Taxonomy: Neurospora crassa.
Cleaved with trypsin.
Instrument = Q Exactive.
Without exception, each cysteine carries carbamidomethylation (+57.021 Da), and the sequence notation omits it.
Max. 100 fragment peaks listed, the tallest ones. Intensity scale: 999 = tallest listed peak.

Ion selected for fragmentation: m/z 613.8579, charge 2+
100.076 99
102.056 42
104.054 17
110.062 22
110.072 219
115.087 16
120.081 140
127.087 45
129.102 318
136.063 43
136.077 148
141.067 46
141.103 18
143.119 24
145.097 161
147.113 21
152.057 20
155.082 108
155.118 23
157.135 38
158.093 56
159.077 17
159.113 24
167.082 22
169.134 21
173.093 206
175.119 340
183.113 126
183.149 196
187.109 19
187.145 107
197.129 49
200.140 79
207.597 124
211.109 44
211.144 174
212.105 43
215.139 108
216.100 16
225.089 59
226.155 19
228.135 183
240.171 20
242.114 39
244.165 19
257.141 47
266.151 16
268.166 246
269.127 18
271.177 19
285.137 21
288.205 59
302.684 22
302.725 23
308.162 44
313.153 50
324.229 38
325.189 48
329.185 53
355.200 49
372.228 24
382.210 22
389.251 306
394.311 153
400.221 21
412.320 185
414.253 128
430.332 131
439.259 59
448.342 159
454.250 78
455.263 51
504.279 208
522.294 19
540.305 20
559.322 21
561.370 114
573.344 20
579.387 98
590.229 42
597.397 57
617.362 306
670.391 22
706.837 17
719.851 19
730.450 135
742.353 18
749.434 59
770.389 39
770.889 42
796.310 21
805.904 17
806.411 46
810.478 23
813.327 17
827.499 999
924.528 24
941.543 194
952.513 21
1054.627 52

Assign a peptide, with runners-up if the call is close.
ATLNPLIDTIR
Posterior probability: 99%
Other candidates: -

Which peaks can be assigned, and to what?
145.10 a2; 155.08 b2-H2O; 158.09 y1-NH3; 173.09 b2; 175.12 y1; 183.15 internal-PL-CO; 187.15 internal-TL-CO; 197.13 internal-TL-H2O; 200.14 internal-LN-CO; 211.14 internal-PL; 212.11 internal-NP; 215.14 internal-TL; 228.14 internal-LN; 268.17 b3-H2O; 271.18 y2-NH3; 288.21 y2; 324.23 internal-PLI; 325.19 internal-LNP; 329.19 internal-TLN; 372.23 y3-NH3; 382.21 b4-H2O; 389.25 y3; 400.22 b4; 414.25 y7 2+; 439.26 internal-PLID; 504.28 y4; 540.31 internal-PLIDT; 617.36 y5; 730.45 y6; 810.48 y7-NH3; 827.50 y7; 941.54 y8; 1054.63 y9

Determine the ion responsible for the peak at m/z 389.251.
The peak at m/z 389.251 is y3: the last 3 residues (TIR), charge 1+.